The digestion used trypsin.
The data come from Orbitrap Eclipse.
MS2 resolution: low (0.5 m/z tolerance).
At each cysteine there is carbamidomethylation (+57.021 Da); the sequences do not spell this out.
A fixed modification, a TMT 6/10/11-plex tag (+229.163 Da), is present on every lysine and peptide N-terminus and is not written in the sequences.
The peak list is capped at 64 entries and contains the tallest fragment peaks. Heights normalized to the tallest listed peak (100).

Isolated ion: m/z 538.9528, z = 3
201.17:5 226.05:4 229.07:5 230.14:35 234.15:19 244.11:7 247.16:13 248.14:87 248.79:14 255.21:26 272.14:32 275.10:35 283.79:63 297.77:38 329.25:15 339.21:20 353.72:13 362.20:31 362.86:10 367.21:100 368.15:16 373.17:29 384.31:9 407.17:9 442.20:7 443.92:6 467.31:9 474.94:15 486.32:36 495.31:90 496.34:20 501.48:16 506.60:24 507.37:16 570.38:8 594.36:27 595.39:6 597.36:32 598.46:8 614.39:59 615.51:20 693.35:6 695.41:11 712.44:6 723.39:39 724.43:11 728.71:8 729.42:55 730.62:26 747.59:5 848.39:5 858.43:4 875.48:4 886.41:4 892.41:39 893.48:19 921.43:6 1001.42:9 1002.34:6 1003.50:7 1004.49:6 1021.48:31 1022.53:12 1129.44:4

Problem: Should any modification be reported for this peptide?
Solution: None.

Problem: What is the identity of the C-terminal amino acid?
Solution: R, arginine.

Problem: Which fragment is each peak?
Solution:
y2: 272.14
y3: 373.17
y4: 486.32
y5: 614.39
y6: 729.42
y7: 892.41
y8: 1021.48
b1: 367.21
b2: 495.31
b2++: 248.14
b3: 594.36
b3++: 297.77
b4: 723.39
b4++: 362.20
b5: 886.41
b5++: 443.92
b6: 1001.42
b6++: 501.48
b7: 1129.44
y2-NH3: 255.21
y7-NH3: 875.48
y8-H2O: 1003.50
a1: 339.21
a2: 467.31
a4: 695.41
b1 13C: 368.15
b2 13C: 496.34
b3 13C: 595.39
y5 13C: 615.51
b4 13C: 724.43
y6 13C: 730.62
y7 13C: 893.48
b6 13C: 1002.34
y8 13C: 1022.53

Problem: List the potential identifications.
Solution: HQVEYDQLTPR
Conf.: confident, 99%
Not ruled out: none in contention

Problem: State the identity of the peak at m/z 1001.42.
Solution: At m/z 1001.42 the ion is b6, which denotes the first 6 residues (HQVEYD), charge 1+.

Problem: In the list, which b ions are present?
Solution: b1, b2, b3, b4, b5, b6 and b7.